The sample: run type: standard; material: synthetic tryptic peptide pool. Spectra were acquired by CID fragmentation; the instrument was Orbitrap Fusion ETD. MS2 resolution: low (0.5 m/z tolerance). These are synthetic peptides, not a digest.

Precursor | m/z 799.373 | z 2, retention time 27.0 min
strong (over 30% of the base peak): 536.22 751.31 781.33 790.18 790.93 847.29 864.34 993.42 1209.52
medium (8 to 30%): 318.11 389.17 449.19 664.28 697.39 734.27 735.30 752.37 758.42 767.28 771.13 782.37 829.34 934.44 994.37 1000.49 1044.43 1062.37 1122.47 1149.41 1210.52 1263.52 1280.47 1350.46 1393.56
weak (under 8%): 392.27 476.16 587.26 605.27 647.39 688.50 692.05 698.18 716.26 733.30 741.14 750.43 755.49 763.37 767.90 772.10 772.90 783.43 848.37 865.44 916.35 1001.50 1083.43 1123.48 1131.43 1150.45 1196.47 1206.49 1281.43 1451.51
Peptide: GM[Oxidation]LASEELSQSGGSTK - 99%
Explained intensity: 76% | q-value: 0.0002
Peaks accounted for:
- b3, 318.11
- b4, 389.17
- y4, 392.27
- y5, 449.19
- b5, 476.16
- y6, 536.22
- b6-H2O, 587.26
- y7-NH3, 647.39
- y7, 664.28
- y14++, 697.39
- b7-H2O, 716.26
- y8-H2O, 733.30
- b7, 734.27
- y8, 751.31
- y8 M+1, 752.37
- y15++, 771.13
- p-H2O++, 790.18
- b8-H2O, 829.34
- b8, 847.29
- b8 M+1, 848.37
- y9, 864.34
- y9 M+1, 865.44
- b9-H2O, 916.35
- b9, 934.44
- y10, 993.42
- y10 M+1, 994.37
- b10-H2O, 1044.43
- b10, 1062.37
- y11, 1122.47
- y11 M+1, 1123.48
- b11-H2O, 1131.43
- b11, 1149.41
- b11 M+1, 1150.45
- b12, 1206.49
- y12, 1209.52
- y12 M+1, 1210.52
- b13, 1263.52
- y13, 1280.47
- y13 M+1, 1281.43
- b14, 1350.46
- y14, 1393.56
- b15, 1451.51